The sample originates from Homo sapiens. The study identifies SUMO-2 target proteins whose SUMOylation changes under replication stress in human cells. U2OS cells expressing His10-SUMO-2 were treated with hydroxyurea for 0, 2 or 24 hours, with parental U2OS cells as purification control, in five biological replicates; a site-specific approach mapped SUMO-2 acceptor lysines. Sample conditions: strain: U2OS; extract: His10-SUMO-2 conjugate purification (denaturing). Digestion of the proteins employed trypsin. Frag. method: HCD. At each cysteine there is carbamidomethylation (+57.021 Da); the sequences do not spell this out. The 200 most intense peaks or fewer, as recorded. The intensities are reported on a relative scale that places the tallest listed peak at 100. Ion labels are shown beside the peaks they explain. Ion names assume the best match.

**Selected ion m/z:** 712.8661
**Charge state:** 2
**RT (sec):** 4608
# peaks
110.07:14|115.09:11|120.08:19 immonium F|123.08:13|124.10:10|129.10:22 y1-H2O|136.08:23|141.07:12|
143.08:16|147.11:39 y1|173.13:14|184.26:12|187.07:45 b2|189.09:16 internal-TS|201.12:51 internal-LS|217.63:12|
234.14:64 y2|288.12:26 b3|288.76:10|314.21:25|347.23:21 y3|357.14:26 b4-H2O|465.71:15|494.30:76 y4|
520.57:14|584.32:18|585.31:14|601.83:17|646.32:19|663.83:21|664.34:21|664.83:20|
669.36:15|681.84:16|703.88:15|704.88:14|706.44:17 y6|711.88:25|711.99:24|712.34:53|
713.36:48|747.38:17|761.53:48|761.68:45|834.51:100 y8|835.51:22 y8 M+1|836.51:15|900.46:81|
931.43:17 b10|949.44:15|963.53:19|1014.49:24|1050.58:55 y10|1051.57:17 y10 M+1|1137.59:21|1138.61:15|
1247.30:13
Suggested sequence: ADTSSQ[Deamidated]GALVFLSK (99%)
Molecular formula: C62H101N15O23
Theoretical neutral mass: 1423.7195 Da
Precursor mass error: -1.3 ppm
Explained intensity: 43%
Protein: FMR1-interacting protein NUFIP2 (NUFIP2, Q7Z417)
Residues: 604-617
Observed mass: 1423.718 Da